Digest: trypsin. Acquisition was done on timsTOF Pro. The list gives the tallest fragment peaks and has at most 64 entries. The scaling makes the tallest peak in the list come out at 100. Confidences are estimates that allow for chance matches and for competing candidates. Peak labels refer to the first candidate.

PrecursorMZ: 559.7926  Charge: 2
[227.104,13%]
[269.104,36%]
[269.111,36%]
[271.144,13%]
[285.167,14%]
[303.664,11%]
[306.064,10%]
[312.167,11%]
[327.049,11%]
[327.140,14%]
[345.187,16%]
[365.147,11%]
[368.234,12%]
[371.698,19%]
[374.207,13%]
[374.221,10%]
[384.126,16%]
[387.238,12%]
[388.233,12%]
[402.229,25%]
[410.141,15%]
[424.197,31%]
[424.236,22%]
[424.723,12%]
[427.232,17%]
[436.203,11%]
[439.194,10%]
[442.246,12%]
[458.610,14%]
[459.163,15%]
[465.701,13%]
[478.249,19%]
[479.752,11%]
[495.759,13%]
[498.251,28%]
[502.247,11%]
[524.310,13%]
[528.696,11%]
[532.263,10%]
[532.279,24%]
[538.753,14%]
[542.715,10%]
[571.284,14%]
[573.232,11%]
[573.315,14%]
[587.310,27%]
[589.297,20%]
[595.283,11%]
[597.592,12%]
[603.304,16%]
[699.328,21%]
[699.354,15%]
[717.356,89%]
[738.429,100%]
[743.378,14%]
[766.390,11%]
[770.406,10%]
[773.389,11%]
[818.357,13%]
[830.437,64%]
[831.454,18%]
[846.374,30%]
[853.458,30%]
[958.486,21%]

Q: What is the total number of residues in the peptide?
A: It contains 12 residues.

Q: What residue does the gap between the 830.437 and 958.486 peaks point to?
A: That is a gap of 128.049, so it matches glutamine (Q) (residue mass 128.059).

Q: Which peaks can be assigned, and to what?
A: 374.21 (b4) | 402.23 (y4) | 427.23 (internal GQLQ) | 479.75 (b10(2+)) | 532.28 (b6) | 571.28 (b7-H2O) | 587.31 (y6) | 589.30 (b7) | 699.35 (b8-H2O) | 717.36 (b8) | 830.44 (b9) | 958.49 (b10)

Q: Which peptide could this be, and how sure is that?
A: SGKTSAGQLQAA (99%)